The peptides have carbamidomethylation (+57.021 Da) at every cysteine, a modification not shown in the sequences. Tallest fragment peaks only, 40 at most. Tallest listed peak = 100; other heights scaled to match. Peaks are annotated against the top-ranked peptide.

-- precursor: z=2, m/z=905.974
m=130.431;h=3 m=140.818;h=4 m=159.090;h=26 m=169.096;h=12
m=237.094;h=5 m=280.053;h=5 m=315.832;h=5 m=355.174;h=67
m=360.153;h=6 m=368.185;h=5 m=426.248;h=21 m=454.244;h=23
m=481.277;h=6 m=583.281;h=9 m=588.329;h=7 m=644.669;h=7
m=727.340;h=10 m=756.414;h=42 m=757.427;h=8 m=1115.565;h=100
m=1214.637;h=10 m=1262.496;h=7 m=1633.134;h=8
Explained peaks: 159.090 = imm(W), 169.096 = internal PA, 355.174 = internal PAW, 360.153 = internal PFD, 454.244 = internal PAWV, 481.277 = internal PAAQI, 588.329 = y5, 756.414 = y7, 1115.565 = y10, 1214.637 = y11
Peptide: EIPAWVPFDPAAQIT(fo)K
Posterior probability: 35%
Runners-up: anything else, probability 65%
Precursor neutral mass: 1809.933 Da

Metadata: The sample originates from Homo sapiens. Conditions of this sample: material: urine; time: within 72 hours of birth; extract: MStern Blotting tryptic digest. The protease here was trypsin. Fragmentation by HCD; spectra measured on Q Exactive.